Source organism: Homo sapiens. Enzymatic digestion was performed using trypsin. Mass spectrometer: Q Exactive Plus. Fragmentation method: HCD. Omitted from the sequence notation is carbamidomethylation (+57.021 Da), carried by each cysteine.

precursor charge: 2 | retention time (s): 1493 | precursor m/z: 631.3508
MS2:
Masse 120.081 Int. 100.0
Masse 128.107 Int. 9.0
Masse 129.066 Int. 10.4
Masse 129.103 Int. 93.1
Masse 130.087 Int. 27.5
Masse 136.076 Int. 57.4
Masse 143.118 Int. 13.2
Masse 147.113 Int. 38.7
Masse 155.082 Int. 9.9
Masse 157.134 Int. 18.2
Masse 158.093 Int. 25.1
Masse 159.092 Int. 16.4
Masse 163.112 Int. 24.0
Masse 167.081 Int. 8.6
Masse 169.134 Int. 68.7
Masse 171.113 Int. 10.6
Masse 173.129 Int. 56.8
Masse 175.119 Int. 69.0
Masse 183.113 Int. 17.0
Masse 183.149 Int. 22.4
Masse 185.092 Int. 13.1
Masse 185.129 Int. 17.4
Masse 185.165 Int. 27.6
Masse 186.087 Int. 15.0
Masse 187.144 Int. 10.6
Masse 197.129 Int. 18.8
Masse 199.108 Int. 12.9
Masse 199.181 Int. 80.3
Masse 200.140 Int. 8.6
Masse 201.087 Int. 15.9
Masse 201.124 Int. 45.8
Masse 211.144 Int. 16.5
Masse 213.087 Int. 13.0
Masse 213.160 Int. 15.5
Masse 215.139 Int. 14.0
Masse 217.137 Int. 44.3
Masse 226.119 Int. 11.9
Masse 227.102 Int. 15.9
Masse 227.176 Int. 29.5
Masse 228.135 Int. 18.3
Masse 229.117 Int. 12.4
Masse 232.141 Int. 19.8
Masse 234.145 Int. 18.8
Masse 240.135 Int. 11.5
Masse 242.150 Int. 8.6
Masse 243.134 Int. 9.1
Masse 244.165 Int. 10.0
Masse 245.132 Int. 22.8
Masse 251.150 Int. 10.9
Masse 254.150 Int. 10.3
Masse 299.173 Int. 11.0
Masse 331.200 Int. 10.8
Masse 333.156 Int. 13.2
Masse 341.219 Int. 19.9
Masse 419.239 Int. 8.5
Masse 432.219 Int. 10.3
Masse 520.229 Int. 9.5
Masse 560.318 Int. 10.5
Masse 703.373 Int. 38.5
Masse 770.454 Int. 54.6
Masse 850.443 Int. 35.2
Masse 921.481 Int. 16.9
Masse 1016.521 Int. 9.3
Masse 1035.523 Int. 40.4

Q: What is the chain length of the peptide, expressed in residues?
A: The peptide has 12 residues.

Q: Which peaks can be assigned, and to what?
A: {"F immonium": 120.081, "y1-NH3": 158.093, "y1": 175.119, "a2": 199.181, "b2": 227.176, "y2": 232.141, "internal-INA": 299.173, "internal-NAF": 333.156, "b3": 341.219, "y4": 432.219, "y7": 703.373, "y8": 850.443, "y9": 921.481, "y10": 1035.523}

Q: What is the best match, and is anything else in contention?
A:
  LINAFASLAEGR (prob. 99%)

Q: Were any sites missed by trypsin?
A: It has none.